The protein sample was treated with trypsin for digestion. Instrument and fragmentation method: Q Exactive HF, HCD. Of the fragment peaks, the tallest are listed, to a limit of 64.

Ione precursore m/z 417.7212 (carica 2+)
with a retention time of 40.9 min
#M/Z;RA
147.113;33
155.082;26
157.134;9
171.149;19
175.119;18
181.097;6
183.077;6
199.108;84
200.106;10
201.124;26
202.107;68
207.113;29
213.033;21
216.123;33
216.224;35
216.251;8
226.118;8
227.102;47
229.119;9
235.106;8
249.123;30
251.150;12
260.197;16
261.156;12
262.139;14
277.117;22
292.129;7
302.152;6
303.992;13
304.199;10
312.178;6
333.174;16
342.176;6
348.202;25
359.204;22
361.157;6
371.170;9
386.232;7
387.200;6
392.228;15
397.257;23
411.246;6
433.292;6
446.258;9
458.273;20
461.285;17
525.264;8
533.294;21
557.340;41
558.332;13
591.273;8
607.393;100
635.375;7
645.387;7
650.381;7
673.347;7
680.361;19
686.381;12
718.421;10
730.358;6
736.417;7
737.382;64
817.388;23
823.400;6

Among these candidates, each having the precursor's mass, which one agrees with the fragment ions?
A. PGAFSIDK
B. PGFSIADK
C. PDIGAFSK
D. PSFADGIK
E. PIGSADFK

B, sequence PGFSIADK. Ion types: b and y; matched: 6 for A, 9 for B, 2 for C, 3 for D and 2 for E.

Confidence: 99%
Assignments:
m/z 737.382: y7
m/z 147.113: y1
m/z 155.082: b2
m/z 533.294: y5
m/z 680.361: y6
m/z 333.174: y3
m/z 262.139: y2
m/z 446.258: y4
m/z 371.170: b4-H2O
m/z 302.152: b3